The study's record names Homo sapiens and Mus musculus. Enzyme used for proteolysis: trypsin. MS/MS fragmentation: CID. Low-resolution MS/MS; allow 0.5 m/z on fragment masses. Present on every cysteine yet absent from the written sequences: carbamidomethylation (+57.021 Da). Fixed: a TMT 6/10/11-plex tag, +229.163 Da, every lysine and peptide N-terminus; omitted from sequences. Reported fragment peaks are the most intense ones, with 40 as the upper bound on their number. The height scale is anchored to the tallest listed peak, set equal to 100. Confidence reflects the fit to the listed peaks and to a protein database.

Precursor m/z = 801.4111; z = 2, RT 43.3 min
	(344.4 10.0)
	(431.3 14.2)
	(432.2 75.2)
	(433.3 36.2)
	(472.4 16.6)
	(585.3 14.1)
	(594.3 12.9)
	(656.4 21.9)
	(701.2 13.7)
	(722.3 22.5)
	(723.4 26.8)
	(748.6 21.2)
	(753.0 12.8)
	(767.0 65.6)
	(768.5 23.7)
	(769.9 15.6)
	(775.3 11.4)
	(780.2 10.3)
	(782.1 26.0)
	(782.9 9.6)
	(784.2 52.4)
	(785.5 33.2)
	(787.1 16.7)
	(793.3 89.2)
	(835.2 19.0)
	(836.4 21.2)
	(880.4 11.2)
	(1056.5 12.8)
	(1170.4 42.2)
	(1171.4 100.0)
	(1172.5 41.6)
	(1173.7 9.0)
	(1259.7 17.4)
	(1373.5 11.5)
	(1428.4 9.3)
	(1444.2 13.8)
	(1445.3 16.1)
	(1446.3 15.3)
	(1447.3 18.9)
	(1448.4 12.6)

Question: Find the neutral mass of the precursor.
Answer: Result 1600.808 Da; calc: (m/z − 1.00728) × 2.

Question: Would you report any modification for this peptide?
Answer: No modification to report.

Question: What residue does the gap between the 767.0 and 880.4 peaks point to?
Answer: Peak-to-peak difference 113.4; matches leucine or isoleucine (L/I), residue mass 113.1.

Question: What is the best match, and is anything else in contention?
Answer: NSYQIGYDGSLR
Estimated probability: 99%

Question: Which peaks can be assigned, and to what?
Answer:
432.2,y(4)
594.3,b(3)
722.3,b(4)
767.0,y(7)
793.3,precursor-NH3 2+
835.2,b(5)
880.4,y(8)
1170.4,b(8)
1171.4,y(10)
1172.5,y(10) M+1